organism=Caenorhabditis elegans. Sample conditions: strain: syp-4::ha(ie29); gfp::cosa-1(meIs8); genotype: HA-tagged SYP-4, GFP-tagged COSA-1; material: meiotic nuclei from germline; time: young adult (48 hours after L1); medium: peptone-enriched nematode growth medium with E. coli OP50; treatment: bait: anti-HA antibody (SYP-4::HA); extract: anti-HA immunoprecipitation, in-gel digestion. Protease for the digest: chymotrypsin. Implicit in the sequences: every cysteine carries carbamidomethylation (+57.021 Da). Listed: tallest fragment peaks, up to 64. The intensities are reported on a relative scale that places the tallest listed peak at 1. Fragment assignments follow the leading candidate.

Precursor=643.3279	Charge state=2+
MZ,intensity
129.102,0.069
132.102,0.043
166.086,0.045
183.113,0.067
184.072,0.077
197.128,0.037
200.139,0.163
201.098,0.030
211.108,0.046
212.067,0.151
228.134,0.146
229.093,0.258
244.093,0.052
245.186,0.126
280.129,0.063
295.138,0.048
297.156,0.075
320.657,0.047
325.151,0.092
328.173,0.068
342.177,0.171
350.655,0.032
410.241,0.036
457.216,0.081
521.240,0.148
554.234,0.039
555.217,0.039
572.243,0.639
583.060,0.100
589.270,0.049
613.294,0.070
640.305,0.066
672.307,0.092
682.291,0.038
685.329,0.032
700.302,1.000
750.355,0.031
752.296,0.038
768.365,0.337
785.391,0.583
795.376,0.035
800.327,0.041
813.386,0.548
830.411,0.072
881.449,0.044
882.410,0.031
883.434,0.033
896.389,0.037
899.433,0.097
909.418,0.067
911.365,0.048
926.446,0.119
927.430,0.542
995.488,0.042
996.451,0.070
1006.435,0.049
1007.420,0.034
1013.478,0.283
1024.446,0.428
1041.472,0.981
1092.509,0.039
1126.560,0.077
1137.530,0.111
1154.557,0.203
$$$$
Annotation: 132.102 y1 +L, 245.186 y2 +L, 328.173 b3 +GNR, 457.216 b4 +E, 572.243 b5 +D, 700.302 b6 +Q, 350.655 b6++, 813.386 b7 +I, 927.430 b8 +N, 1041.472 b9 +N, 521.240 b9++, 1154.557 b10 +L, 554.234 b5-H2O, 555.217 b5-NH3, 682.291 b6-H2O, 795.376 b7-H2O, 909.418 b8-H2O, 1024.446 b9-NH3, 1137.530 b10-NH3, 672.307 a6, 785.391 a7, 899.433 a8, 1013.478 a9, 1126.560 a10, 200.139 internal-IN-CO, 201.098 internal-NN-CO, 228.134 internal-IN, 229.093 internal-NN, 244.093 internal-DQ, 342.177 internal-INN
Ranking:
* GNREDQINNLL	high, 99%
Mods: none
Elemental formula: C52H88N18O20
Explained intensity: 76%
Bond coverage: 8 of 10
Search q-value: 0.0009
Protein's organism: Caenorhabditis elegans